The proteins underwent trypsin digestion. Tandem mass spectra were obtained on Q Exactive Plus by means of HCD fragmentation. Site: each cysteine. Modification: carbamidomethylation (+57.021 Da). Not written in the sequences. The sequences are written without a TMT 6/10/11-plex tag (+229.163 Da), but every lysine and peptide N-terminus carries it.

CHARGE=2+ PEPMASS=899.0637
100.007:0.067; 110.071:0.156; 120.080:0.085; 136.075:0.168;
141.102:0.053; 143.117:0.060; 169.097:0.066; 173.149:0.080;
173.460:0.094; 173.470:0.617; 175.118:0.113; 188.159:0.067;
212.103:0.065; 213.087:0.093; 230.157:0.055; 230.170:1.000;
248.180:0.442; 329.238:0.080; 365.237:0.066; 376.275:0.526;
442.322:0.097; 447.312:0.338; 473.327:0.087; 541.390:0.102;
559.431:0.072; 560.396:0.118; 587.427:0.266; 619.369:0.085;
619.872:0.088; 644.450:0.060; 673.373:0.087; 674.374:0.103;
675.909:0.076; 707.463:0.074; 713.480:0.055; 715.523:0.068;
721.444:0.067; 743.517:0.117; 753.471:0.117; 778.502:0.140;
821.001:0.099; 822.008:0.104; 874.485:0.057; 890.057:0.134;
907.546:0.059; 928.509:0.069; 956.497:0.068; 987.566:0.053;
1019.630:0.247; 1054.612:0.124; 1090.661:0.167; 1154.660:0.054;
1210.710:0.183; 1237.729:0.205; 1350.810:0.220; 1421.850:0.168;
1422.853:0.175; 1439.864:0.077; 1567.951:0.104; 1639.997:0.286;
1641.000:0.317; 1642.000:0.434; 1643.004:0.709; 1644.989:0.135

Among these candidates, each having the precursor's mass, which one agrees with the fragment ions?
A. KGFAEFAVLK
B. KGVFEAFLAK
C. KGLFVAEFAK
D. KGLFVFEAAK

B, peptide KGVFEAFLAK.

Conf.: firm
Ion assignments:
* 376.275 = y(1)
* 447.312 = y(2)
* 560.396 = y(3)
* 707.463 = y(4)
* 778.502 = y(5)
* 907.546 = y(6)
* 1054.612 = y(7)
* 1210.710 = y(9)
* 587.427 = b(1)
* 644.450 = b(2)
* 743.517 = b(3)
* 1019.630 = b(5)
* 1090.661 = b(6)
* 1237.729 = b(7)
* 619.369 = b(7)(2+)
* 1350.810 = b(8)
* 675.909 = b(8)(2+)
* 1421.850 = b(9)
* 559.431 = a(1)
* 715.523 = a(3)
* 890.057 = p-H2O(2+)
* 120.080 = imm(F)
* 230.170 = cleaved tag
* 619.872 = b(7)(2+) isotope
* 1422.853 = b(9) isotope